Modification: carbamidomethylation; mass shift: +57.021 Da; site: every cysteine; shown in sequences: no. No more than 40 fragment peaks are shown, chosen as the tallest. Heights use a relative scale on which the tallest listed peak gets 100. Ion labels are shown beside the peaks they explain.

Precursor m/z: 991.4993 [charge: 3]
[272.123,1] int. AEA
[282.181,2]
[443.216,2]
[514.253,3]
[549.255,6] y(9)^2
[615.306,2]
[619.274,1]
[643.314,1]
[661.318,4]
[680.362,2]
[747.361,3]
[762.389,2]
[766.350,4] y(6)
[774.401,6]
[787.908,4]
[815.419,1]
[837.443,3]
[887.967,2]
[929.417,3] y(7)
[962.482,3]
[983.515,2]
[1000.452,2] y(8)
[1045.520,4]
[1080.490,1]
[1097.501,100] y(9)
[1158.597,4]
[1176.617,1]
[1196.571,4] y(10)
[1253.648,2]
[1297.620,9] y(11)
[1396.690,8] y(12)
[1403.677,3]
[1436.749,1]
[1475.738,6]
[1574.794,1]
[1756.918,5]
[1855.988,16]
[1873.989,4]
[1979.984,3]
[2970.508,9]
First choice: ETAEAYLGETVKNAVVTVPAYFNDSQR - probable, 90%
Modifications: none; Formula: C131H202N34O45; Calculated mass: 2971.4563 Da; Share of listed intensity explained: 57%; Bond coverage: 7 of 26; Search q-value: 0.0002

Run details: Recorded for this sample: organism: Hordeum vulgare; strain: Golden Promise; material: embryo; extract: phosphopeptide enrichment (HAMMOC, titania). For digestion, trypsin was used. Spectra were acquired on TripleTOF 5600.